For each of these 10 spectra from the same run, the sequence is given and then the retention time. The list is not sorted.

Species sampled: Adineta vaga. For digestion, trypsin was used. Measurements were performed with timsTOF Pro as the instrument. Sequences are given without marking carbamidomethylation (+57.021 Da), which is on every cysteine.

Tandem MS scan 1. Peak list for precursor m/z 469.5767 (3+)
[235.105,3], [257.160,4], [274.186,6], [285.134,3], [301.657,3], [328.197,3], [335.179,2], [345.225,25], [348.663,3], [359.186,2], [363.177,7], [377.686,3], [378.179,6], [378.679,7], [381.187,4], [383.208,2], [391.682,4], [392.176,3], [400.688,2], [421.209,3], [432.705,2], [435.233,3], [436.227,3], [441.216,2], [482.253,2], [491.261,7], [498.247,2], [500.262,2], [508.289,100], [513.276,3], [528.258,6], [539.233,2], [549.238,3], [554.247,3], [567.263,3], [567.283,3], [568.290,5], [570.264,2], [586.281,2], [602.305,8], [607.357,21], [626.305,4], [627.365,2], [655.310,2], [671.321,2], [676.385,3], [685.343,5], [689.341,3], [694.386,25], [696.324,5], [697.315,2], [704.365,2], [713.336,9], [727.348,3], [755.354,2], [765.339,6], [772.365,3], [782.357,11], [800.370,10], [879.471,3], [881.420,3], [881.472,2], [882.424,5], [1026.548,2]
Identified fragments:
mz,ion
257.160,y2-NH3
274.186,y2
285.134,int HF
328.197,y3-NH3
345.225,y3
348.663,b6-NH3 2+
363.177,b3-H2O
381.187,b3
391.682,b7-H2O 2+
392.176,b7-NH3 2+
400.688,b7 2+
421.209,int SVYA
441.216,b8-H2O 2+
491.261,y4-NH3
500.262,a4
508.289,y4
528.258,b4
567.263,b10 2+
607.357,y5
676.385,y6-H2O
685.343,a6
694.386,y6
713.336,b6
782.357,b7-H2O
800.370,b7
879.471,y8
881.420,b8-H2O
882.424,b8-NH3
1026.548,y9
Top candidate: DKHFGQSVYAVR
ID confidence: confident, 99%
tR = 19.7 min

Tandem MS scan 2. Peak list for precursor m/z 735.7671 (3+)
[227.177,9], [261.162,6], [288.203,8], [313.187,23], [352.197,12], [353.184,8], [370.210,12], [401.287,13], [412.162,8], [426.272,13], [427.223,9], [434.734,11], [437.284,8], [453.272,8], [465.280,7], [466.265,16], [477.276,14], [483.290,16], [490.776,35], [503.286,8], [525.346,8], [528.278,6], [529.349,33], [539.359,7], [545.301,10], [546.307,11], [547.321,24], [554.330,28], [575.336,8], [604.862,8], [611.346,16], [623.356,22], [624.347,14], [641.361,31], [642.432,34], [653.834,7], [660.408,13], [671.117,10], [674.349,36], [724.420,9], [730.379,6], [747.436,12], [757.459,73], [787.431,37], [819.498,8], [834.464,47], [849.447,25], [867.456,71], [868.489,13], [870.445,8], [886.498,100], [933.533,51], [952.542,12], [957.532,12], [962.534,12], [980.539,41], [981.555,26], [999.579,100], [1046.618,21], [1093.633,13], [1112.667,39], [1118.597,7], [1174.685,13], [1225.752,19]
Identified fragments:
mz,ion
227.177,int II
288.203,y2
352.197,b3-H2O
353.184,b3-NH3
370.210,b3
401.287,y3
426.272,int QIIA
453.272,int PEII
465.280,b4-H2O
466.265,b4-NH3
483.290,b4
529.349,y4
554.330,b5
604.862,y10-NH3 2+
623.356,b6-H2O
641.361,b6
642.432,y5
757.459,y6
849.447,b8-H2O
867.456,b8
868.489,y7-H2O
886.498,y7
952.542,a9
962.534,b9-H2O
980.539,b9
999.579,y8
1093.633,b10
1112.667,y9
1225.752,y10
Top candidate: QQIIASPEIIIIEDLQILR
ID confidence: confident, 99%
tR = 99.0 min

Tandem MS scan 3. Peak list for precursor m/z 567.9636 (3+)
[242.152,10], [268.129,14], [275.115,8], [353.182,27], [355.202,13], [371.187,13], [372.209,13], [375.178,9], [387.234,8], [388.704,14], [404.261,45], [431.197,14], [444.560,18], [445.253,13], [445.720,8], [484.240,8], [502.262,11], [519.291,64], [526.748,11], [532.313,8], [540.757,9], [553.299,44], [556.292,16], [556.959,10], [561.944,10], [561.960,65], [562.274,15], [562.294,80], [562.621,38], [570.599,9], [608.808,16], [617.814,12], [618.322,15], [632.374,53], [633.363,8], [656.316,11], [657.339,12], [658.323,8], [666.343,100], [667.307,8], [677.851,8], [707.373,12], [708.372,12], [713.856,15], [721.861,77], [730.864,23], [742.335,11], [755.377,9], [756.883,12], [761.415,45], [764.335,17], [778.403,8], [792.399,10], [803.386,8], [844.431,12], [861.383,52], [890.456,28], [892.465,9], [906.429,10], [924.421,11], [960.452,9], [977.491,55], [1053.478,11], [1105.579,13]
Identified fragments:
mz,ion
242.152,b2
353.182,b3-H2O
371.187,b3
372.209,y6-H2O 2+
387.234,y3-NH3
404.261,y3
484.240,int EPEK
502.262,y4-NH3
519.291,y4
526.748,b9-H2O 2+
553.299,y9 2+
561.960,precursor-H2O 3+
562.294,precursor-NH3 3+
608.808,y10-H2O 2+
617.814,y10 2+
632.374,y5
657.339,y11-H2O 2+
666.343,y11 2+
707.373,b6-H2O
721.861,y12-H2O 2+
730.864,y12 2+
755.377,b13-H2O 2+
761.415,y6
778.403,y13-H2O 2+
890.456,y7
924.421,b8-NH3
960.452,y8-NH3
977.491,y8
1053.478,b9-NH3
1105.579,y9
Top candidate: QLEPEKSEEIDTKR
ID confidence: confident, 99%
tR = 15.3 min

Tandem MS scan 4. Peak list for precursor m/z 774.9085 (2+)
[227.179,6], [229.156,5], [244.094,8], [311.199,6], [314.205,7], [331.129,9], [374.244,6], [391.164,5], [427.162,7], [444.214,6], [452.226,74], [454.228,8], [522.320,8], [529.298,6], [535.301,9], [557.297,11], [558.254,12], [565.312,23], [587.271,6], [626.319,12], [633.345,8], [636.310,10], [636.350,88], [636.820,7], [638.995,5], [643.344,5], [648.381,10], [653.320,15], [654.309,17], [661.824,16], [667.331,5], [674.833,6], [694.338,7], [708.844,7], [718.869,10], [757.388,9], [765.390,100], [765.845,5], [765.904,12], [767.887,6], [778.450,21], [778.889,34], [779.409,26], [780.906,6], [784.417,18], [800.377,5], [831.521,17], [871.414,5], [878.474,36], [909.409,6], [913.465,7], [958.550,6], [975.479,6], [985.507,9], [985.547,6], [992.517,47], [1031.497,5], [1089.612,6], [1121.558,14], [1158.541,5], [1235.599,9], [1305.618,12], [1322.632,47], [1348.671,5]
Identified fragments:
mz,ion
227.179,b2
244.094,int NE
314.205,b3
452.226,y3
529.298,a5
557.297,b5
565.312,y4
636.350,y5
653.320,b6-H2O
654.309,b6-NH3
661.824,y11 2+
765.390,y6
765.904,precursor-H2O 2+
784.417,b7
878.474,y7
913.465,b8
975.479,y8-NH3
992.517,y8
1121.558,y9
1235.599,y10
1305.618,y11-NH3
1322.632,y11
Top candidate: ILSNENLEAIYNR
ID confidence: confident, 99%
tR = 52.8 min

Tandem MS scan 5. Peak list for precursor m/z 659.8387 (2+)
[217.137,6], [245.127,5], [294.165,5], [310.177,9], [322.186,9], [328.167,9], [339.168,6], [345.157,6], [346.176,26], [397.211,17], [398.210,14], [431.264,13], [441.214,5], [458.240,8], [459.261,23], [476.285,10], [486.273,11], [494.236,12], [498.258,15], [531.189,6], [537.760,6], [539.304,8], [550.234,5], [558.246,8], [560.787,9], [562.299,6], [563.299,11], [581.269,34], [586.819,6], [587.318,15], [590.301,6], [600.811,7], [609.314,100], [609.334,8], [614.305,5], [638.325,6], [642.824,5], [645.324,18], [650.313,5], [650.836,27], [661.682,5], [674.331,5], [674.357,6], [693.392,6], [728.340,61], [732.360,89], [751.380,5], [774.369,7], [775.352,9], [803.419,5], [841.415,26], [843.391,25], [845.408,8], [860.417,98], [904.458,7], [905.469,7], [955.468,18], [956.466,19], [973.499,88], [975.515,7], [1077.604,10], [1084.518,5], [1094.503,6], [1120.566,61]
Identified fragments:
mz,ion
245.127,int PF
310.177,y2
328.167,b3-H2O
346.176,b3
397.211,y3
431.264,a4
459.261,b4
486.273,int PFLQ
498.258,y4
560.787,y9 2+
587.318,b5
609.314,y10 2+
645.324,y5
650.836,precursor-H2O 2+
674.357,b6
732.360,y6
803.419,b7-H2O
843.391,y7-NH3
860.417,y7
904.458,b8-H2O
905.469,b8-H2O isotope
956.466,y8-NH3
973.499,y8
1120.566,y9
Top candidate: TPFLQSFTSYK
ID confidence: confident, 99%
tR = 58.8 min

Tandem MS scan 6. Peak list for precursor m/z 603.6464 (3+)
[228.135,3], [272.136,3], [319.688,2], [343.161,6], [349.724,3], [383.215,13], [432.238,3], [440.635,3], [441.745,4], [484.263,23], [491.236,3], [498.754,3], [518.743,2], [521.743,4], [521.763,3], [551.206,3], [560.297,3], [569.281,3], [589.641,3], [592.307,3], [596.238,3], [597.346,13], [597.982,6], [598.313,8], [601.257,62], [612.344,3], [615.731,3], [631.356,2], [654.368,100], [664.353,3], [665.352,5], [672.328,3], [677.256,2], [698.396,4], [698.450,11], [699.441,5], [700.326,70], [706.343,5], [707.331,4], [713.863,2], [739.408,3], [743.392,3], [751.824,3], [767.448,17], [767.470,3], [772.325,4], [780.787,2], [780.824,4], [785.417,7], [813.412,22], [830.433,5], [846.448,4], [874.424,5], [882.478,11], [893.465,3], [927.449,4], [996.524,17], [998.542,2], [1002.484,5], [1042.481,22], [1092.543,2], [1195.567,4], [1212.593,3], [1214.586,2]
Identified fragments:
mz,ion
228.135,int LN
272.136,b2
343.161,int LND
383.215,y3
441.745,y8 2+
484.263,y4
521.743,b9 2+
569.281,b10-H2O 2+
597.346,y5
601.257,b5
654.368,y6
672.328,a6
700.326,b6
713.863,b13 2+
767.448,y7
785.417,a7
813.412,b7
882.478,y8
927.449,b8
996.524,y9
1042.481,b9
1195.567,b11-NH3
1212.593,b11
Top candidate: DRVDDVLNDLGLTHAR
ID confidence: confident, 99%
tR = 69.9 min

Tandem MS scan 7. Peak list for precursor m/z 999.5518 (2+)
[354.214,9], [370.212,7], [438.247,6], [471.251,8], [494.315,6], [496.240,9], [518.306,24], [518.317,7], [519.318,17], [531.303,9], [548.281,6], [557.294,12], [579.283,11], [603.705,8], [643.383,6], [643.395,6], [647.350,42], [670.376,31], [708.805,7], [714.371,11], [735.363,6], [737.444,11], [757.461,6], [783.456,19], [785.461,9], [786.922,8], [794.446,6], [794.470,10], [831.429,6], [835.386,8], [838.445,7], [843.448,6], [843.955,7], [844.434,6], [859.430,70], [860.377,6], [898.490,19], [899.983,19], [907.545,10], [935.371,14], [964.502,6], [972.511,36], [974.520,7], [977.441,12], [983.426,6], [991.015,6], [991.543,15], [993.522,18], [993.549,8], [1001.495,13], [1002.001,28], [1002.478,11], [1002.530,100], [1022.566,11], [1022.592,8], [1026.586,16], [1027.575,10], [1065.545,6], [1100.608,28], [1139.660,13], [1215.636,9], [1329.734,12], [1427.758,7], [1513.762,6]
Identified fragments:
mz,ion
354.214,y3-NH3
518.306,y4
557.294,b5
647.350,y5
670.376,b6
783.456,b7
843.448,y14 2+
843.955,y14 2+ isotope
859.430,y7
898.490,b8
899.983,y15 2+
972.511,y8
1026.586,b9
1100.608,y9
1139.660,b10
1215.636,y10
Top candidate: AKLDEILDKLPDEFPVR
ID confidence: confident, 99%
tR = 78.3 min

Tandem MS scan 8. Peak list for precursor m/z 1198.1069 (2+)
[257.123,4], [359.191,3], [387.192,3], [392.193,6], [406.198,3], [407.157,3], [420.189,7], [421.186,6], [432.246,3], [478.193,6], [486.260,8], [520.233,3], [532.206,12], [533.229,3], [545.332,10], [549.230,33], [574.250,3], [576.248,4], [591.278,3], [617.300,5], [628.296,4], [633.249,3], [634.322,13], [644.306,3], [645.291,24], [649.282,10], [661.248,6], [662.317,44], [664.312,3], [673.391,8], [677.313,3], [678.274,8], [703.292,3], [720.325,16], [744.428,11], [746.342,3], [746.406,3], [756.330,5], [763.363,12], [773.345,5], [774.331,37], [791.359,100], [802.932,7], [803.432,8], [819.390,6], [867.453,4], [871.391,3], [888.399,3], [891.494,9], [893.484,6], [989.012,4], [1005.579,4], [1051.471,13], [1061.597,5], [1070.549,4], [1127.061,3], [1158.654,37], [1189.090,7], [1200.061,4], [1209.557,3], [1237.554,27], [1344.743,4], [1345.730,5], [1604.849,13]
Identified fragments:
mz,ion
257.123,b3
392.193,a4
406.198,int YEI
407.157,int NYE
420.189,b4
432.246,y4
478.193,int ANYE
532.206,b5-NH3
545.332,y5
549.230,b5
576.248,int EPYW
634.322,a6
644.306,b6-H2O
645.291,b6-NH3
662.317,b6
673.391,y7
744.428,y8
763.363,a7
773.345,b7-H2O
774.331,b7-NH3
791.359,b7
802.932,y15 2+
803.432,y15 2+ isotope
867.453,y16 2+
871.391,b8-NH3
891.494,y9
1051.471,b9
1061.597,y11
1127.061,y20 2+
1158.654,y12
1189.090,precursor-H2O 2+
1209.557,a10
1237.554,b10
1344.743,y13
1604.849,y15
Top candidate: AANYEIEPYWPGLFAGALEGVK
ID confidence: confident, 99%
tR = 95.6 min

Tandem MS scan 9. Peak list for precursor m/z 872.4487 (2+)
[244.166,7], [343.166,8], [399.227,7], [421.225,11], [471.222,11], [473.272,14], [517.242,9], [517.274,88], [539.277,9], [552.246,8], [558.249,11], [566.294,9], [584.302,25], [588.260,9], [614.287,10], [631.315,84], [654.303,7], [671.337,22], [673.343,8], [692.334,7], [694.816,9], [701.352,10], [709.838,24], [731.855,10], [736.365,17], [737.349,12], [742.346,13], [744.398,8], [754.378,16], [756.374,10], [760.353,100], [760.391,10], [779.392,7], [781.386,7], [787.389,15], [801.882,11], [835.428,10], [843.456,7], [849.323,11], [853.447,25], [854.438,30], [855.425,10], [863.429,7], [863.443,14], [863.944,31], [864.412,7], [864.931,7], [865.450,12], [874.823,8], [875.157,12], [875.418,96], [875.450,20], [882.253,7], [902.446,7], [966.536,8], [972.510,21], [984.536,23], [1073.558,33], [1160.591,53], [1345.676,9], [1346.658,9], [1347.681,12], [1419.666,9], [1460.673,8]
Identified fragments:
mz,ion
399.227,b4
517.274,y5
566.294,b6-H2O
584.302,b6
614.287,y6-NH3
631.315,y6
654.303,b7-NH3
671.337,b7
673.343,y13 2+
742.346,y7-H2O
754.378,b8-H2O
760.353,y7
787.389,y15 2+
835.428,y16-NH3 2+
853.447,b9-H2O
854.438,b9-NH3
855.425,y8-H2O
863.443,precursor-H2O 2+
863.944,precursor-NH3 2+
966.536,b10-H2O
972.510,y9
984.536,b10
1073.558,y10
1160.591,y11
1345.676,y13
1460.673,y14
Top candidate: GLIDGQSTVIENPSTGR
ID confidence: confident, 99%
tR = 49.4 min

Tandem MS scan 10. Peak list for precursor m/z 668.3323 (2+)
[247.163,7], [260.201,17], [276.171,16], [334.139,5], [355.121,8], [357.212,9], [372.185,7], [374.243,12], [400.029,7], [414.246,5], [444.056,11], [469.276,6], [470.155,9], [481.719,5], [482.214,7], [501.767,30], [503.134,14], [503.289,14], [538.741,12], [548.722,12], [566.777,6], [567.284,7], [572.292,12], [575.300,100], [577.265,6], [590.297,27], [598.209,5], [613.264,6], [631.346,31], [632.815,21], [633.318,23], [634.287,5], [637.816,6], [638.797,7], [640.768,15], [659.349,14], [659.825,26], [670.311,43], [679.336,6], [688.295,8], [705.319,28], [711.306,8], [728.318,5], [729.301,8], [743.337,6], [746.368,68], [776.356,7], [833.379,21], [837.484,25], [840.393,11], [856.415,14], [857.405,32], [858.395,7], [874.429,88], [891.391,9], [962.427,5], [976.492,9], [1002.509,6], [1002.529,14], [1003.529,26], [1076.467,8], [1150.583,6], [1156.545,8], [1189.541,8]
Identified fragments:
mz,ion
260.201,y2
276.171,int FK
334.139,b3
357.212,y3-NH3
374.243,y3
481.719,b8 2+
501.767,y8 2+
503.289,y4
538.741,b9 2+
566.777,y9-NH3 2+
572.292,b5-H2O
575.300,y9 2+
590.297,b5
631.346,y5
632.815,y10 2+
633.318,y10 2+ isotope
659.825,precursor-NH3 2+
688.295,b6-NH3
705.319,b6
746.368,y6
833.379,b7
856.415,y7-H2O
857.405,y7-NH3
874.429,y7
962.427,b8
1002.529,y8
1076.467,b9
1189.541,b10
Top candidate: ADFKQDQENLK
ID confidence: confident, 99%
tR = 14.3 min